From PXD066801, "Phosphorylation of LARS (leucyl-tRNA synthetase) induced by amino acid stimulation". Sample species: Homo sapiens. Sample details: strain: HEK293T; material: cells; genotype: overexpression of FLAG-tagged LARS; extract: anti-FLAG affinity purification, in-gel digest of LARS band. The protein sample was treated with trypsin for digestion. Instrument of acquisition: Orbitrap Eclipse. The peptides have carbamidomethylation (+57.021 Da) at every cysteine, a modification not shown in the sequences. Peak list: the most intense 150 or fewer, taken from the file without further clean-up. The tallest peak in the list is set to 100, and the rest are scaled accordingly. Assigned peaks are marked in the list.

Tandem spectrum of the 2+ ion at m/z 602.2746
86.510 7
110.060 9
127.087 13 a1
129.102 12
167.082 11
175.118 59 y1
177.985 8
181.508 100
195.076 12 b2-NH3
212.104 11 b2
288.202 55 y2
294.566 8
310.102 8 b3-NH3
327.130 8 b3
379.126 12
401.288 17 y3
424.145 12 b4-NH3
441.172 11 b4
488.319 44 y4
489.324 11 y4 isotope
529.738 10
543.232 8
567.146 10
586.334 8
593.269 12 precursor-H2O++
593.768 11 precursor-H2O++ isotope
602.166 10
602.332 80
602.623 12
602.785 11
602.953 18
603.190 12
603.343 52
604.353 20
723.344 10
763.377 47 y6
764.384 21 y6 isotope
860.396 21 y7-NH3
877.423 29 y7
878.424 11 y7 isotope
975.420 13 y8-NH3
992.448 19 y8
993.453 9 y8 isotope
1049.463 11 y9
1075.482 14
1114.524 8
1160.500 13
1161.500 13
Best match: (+26)-QGDNCDSIIR (70%)